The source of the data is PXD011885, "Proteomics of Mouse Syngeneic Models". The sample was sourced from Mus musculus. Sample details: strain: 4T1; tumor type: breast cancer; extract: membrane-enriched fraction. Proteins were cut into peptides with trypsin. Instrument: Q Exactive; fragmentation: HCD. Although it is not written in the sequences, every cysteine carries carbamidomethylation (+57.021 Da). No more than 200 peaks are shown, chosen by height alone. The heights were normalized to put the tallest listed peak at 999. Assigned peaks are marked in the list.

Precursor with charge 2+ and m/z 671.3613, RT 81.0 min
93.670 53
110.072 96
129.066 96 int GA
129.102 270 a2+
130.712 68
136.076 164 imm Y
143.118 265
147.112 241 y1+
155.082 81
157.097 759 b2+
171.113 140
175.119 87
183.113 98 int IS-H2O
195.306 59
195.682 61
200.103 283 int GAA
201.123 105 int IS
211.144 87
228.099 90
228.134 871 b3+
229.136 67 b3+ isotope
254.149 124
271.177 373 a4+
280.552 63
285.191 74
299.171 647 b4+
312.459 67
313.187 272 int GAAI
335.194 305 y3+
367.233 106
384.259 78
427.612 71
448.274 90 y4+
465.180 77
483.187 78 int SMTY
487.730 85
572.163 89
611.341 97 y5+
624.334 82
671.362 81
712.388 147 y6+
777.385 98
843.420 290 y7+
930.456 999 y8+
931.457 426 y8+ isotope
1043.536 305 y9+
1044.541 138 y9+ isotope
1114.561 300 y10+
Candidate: VGAAISMTYITSK
Chance of being right: 99%
Modifications: none | Calculated monoisotopic mass: 1340.7010 Da | Precursor error: +5.3 ppm | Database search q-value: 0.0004 | From protein: Signal recognition particle receptor subunit alpha (Srpra, Q9DBG7) | Location: 595-607 | Organism: Mus musculus | Measured neutral mass: 1340.708 Da | Residues the ladder does not order: V1-G2, T11-S12